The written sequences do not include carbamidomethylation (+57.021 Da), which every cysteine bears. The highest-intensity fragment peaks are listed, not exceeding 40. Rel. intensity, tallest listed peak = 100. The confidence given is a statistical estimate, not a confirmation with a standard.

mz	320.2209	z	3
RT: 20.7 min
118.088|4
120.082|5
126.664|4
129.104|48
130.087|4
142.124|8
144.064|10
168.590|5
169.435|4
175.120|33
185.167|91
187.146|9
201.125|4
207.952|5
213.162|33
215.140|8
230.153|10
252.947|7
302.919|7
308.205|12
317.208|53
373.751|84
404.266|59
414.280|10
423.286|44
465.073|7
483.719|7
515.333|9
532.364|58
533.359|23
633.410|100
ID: IVLTKTKR
Reliability: 0.99
Mods: none
Elemental formula: C43H83N13O11
Precursor error: +7.7 ppm
Bonds covered: 6 of 7
Protein match: NudC domain-containing protein 2 (NUDCD2, Q8WVJ2)
Organism: Homo sapiens
Matched peaks: y1 = 175.120, a2 = 185.167, int. LT-CO = 187.146, b2 = 213.162, int. LT = 215.140, int. TK = 230.153, y5-H2O++ = 308.205, y5++ = 317.208, y6++ = 373.751, y3 = 404.266, y7-H2O++ = 414.280, y7++ = 423.286, y4-NH3 = 515.333, y4 = 532.364, y5 = 633.410

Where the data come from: Sample from Homo sapiens. Protein digestion was performed with trypsin. Spectra were acquired by HCD fragmentation.